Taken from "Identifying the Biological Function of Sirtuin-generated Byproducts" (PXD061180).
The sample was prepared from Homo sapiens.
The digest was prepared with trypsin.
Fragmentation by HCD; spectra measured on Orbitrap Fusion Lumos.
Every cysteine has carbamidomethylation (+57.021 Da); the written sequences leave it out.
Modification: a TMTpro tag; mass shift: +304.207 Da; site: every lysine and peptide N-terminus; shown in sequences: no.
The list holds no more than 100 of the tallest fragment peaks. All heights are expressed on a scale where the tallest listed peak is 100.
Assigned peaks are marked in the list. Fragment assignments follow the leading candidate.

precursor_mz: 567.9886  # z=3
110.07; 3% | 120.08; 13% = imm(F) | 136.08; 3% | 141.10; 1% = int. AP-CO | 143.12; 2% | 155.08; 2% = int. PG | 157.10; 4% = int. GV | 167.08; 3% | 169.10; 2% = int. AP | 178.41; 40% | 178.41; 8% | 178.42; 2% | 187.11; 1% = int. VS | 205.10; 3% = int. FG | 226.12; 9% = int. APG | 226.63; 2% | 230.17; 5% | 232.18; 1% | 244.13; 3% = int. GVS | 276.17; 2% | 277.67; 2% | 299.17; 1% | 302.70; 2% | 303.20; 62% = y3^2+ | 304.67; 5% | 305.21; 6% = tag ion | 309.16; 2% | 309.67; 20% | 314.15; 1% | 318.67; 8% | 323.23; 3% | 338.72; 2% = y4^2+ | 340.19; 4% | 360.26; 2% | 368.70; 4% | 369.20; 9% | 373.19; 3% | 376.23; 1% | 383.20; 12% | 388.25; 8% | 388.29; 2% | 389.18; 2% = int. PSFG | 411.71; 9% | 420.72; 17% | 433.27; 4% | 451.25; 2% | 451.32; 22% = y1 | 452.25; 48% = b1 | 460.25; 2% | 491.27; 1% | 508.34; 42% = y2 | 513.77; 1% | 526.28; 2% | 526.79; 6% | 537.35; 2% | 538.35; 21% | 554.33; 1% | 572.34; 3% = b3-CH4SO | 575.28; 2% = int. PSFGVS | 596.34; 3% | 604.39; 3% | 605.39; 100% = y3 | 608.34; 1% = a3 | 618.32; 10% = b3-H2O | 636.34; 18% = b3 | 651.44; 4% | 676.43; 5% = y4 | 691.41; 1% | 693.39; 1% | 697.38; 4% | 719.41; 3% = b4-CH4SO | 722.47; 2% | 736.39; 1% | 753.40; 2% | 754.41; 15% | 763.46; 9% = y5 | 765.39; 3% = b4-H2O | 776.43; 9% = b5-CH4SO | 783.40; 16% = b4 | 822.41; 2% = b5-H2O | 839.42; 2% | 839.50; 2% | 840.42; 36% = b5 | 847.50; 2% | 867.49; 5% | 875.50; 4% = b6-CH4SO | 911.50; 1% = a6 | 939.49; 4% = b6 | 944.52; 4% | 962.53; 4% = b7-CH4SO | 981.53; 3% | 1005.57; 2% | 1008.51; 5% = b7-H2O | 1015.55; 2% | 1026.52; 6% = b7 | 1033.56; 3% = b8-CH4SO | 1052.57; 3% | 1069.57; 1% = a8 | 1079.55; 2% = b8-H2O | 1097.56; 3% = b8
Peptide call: M[+15.9949]PSFGVSAPGK
Match probability: 99%
Molecular formula: C64[13C]14H126N14[15N]4O21S
Calculated mass: 1700.9417 Da
Precursor mass error: +1.3 ppm
Bond coverage: 9 of 10
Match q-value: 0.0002
Protein: Protein AHNAK2 (AHNAK2, Q8IVF2)
Organism: Homo sapiens
Precursor neutral mass: 1700.944 Da
Order not fixed by the main ion series: P2-S3